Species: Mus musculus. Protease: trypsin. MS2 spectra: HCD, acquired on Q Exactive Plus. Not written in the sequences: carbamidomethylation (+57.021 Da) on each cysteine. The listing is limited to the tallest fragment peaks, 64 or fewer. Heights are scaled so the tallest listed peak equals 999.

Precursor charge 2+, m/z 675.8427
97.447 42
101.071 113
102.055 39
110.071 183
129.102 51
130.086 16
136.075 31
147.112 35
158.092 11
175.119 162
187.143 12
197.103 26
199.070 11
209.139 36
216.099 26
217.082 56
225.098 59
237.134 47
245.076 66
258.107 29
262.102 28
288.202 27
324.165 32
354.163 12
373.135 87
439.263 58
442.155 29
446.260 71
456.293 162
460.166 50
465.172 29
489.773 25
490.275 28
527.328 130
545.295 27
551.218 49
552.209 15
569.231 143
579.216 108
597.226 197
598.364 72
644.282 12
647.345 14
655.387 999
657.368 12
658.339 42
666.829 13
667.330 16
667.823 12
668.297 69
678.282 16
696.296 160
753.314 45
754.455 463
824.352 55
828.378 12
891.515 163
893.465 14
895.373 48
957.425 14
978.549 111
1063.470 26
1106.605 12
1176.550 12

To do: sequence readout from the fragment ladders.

The precursor at m/z 675.8427 with charge 2+ has a neutral mass of 1349.671 Da.

We read the y series from the C-terminus, starting from water plus a proton (19.018):
y1 175.119: +156.101 = R
y2 288.202: +113.083 = L/I
y4 456.293: +168.091 = a mass that would fit A + P
y5 527.328: +71.035 = A
y6 598.364: +71.036 = A
y7 655.387: +57.023 = G
y8 754.455: +99.068 = V
y9 891.515: +137.060 = H
y10 978.549: +87.034 = S
y11 1106.605: +128.056 = Q
From the final y ion to the whole peptide (MH+): 244.07 = a mass that would fit D + E, or M(+15.99) + P

b series, reading in from the N-terminus, initial value a proton (1.007):
b2 245.076: +244.069 = a mass that would fit D + E, or M(+15.99) + P
b3 373.135: +128.059 = Q
b4 460.166: +87.031 = S
b5 597.226: +137.060 = H
b6 696.296: +99.070 = V
b7 753.314: +57.018 = G
b8 824.352: +71.038 = A
b ion 1063.470: +239.118 = residues left unassigned
b ion 1176.550: +113.080 = L/I
From the end of the b ladder to the whole peptide (MH+, less water): 156.12 = R

From these steps alone: [gap 244.069]QSHVGAA[gap 168.091]LR. Read L as L or I.

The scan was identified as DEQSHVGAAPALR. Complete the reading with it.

244.069 Da is DE, whose residues add up to 244.070.
168.091 Da is PA, whose residues add up to 168.090.
Whole peptide: calculated 1349.669 Da, measured 1349.671.

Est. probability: 99%
What each peak is: 101.071 [immonium Q] | 102.055 [immonium E] | 110.071 [immonium H] | 158.092 [y1-NH3] | 175.119 [y1] | 197.103 [internal SH-CO] | 209.139 [internal HV-CO] | 216.099 [internal QS] | 217.082 [a2] | 225.098 [internal SH] | 237.134 [internal HV] | 245.076 [b2] | 258.107 [internal EQ] | 288.202 [y2] | 324.165 [internal SHV] | 373.135 [b3] | 439.263 [y4-NH3] | 442.155 [b4-H2O] | 446.260 [y9++] | 456.293 [y4] | 460.166 [b4] | 489.773 [y10++] | 490.275 [y10++ M+1] | 527.328 [y5] | 545.295 [y11-NH3++] | 569.231 [a5] | 579.216 [b5-H2O] | 597.226 [b5] | 598.364 [y6] | 655.387 [y7] | 666.829 [prec-H2O++] | 667.330 [prec-NH3++] | 668.297 [a6] | 678.282 [b6-H2O] | 696.296 [b6] | 753.314 [b7] | 754.455 [y8] | 824.352 [b8] | 891.515 [y9] | 978.549 [y10] | 1063.470 [b11] | 1106.605 [y11] | 1176.550 [b12]